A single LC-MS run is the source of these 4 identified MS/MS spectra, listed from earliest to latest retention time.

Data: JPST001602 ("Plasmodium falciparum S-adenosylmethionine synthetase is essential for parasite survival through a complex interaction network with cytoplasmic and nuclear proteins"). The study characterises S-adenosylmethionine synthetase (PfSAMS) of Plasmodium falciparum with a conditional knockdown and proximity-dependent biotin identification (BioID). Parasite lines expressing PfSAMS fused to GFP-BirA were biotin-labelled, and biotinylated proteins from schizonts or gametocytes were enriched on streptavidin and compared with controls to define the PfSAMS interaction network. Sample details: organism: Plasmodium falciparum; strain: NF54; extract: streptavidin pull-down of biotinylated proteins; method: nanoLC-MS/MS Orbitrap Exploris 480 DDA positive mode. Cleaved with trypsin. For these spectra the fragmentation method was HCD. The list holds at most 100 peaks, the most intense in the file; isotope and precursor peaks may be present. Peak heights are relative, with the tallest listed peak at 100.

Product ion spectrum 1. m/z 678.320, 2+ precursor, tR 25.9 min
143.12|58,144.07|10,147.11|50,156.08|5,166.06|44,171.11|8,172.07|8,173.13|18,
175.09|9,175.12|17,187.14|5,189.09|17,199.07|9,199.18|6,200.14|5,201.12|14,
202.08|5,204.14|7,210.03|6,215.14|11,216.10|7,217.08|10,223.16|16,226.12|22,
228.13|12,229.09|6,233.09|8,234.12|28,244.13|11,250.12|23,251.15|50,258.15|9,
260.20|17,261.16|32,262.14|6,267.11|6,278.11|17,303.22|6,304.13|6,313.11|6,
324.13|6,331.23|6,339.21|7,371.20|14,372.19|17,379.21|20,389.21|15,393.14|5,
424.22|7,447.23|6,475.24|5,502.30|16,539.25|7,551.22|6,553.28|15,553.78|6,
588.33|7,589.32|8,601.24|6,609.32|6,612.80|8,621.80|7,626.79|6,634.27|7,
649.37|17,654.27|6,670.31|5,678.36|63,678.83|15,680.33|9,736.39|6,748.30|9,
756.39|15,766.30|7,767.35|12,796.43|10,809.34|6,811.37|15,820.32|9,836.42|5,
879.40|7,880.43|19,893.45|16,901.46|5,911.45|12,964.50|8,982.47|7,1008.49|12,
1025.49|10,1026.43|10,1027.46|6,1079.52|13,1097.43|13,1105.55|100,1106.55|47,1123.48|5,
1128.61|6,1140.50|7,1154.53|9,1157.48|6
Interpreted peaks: 147.11 (y(1)) | 261.16 (y(2)) | 389.21 (y(3)) | 502.30 (y(4)) | 649.37 (y(5)) | 796.43 (y(6)) | 911.45 (y(7)) | 1025.49 (y(8)) | 217.08 (b(2)) | 244.13 (y(2)-NH3) | 371.20 (y(3)-H2O) | 372.19 (y(3)-NH3) | 893.45 (y(7)-H2O) | 447.23 (y(7)-H2O^2+) | 1008.49 (y(8)-NH3) | 199.07 (b(2)-H2O) | 313.11 (b(3)-H2O) | 189.09 (a(2))
Assignment: DTNNDFFIQNK
ID confidence: 0.99
Other possibilities: none close
Molecular formula: C59H86N16O21
Residues the ladder does not order: D1-T2
Likely interfering peptide: IHPQIIC(cam)DGFR/2 at m/z 678.35, with 175.12 (y(1)) | 251.15 (b(2)) | 379.21 (y(3)) | 654.27 (y(5)) | 767.35 (y(6)) | 880.43 (y(7)) | 1105.55 (y(9))

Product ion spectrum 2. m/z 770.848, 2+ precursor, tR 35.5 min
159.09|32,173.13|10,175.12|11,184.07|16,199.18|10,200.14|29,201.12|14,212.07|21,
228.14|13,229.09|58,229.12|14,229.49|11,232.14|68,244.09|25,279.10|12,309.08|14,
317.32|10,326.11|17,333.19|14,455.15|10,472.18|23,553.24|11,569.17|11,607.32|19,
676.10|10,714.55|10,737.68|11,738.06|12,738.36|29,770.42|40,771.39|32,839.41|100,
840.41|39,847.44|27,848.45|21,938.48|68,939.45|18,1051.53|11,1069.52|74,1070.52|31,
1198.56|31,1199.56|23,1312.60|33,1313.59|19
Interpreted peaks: 175.12 (y(1)) | 232.14 (y(2)) | 607.32 (y(5)) | 738.36 (y(6)) | 839.41 (y(7)) | 938.48 (y(8)) | 1069.52 (y(9)) | 1198.56 (y(10)) | 1312.60 (y(11)) | 229.09 (b(2)) | 472.18 (b(4)) | 212.07 (b(2)-NH3) | 326.11 (b(3)-NH3) | 455.15 (b(4)-NH3) | 173.13 (int. VT-CO) | 201.12 (int. VT) | 244.09 (int. NE) | 840.41 (y(7) M+1) | 1070.52 (y(9) M+1) | 1199.56 (y(10) M+1)
Assignment: NNNEMVTMLFDGR
ID confidence: 0.99
Other possibilities: none close
Molecular formula: C63H101N19O22S2
Residues the ladder does not order: L9-D11

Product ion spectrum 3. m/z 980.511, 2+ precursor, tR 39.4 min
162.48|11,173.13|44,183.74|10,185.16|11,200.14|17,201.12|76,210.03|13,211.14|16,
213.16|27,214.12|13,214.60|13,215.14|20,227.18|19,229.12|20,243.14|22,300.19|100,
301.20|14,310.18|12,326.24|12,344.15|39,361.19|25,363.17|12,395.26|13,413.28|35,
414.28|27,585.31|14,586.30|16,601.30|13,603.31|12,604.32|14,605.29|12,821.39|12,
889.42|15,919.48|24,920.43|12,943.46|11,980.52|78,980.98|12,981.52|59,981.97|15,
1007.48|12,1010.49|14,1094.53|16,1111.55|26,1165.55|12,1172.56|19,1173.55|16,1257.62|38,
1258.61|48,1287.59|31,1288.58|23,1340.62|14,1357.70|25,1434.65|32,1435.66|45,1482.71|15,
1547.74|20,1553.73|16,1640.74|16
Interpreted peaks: 310.18 (y(2)) | 601.30 (y(4)) | 943.46 (y(7)) | 1172.56 (y(9)) | 1287.59 (y(10)) | 1434.65 (y(11)) | 1547.74 (y(12)) | 201.12 (b(2)) | 300.19 (b(3)) | 413.28 (b(4)) | 395.26 (b(4)-H2O) | 173.13 (a(2)) | 326.24 (int. IVL) | 301.20 (b(3) M+1) | 1288.58 (y(10) M+1) | 1435.66 (y(11) M+1)
Assignment: SIVLLFDTQNDIQYYK
ID confidence: 0.99
Other possibilities: none close
Molecular formula: C91H138N20O28
Residues the ladder does not order: S1-I2, T8-Q9, N10-I12, Q13-Y14, Y15-K16

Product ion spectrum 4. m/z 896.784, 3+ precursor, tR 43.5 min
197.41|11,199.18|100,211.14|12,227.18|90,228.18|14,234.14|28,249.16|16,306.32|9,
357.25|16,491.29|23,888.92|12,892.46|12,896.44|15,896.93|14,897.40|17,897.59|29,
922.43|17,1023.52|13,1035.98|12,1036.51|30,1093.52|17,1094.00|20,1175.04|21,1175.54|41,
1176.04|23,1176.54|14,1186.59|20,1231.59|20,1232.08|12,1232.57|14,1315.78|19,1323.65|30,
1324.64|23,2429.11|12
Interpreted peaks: 234.14 (y(2)) | 491.29 (y(5)) | 892.46 (y(9)) | 1023.52 (y(10)) | 1186.59 (y(11)) | 1323.65 (y(12)) | 1035.98 (y(18)^2+) | 1093.52 (y(19)^2+) | 1175.04 (y(20)^2+) | 1231.59 (y(21)^2+) | 227.18 (b(2)) | 888.92 (y(16)-NH3^2+) | 199.18 (a(2)) | 228.18 (b(2) M+1) | 1175.54 (y(20)^2+ M+1) | 1176.04 (y(20)^2+ M+2) | 1176.54 (y(20)^2+ M+3)
Assignment: ILIYDNYDEIIHYMSNSITGVSK
ID confidence: 0.90
Other possibilities: none close
Molecular formula: C121H186N28O39S
Residues the ladder does not order: N6-I11, S15-I18, T19-V21, S22-K23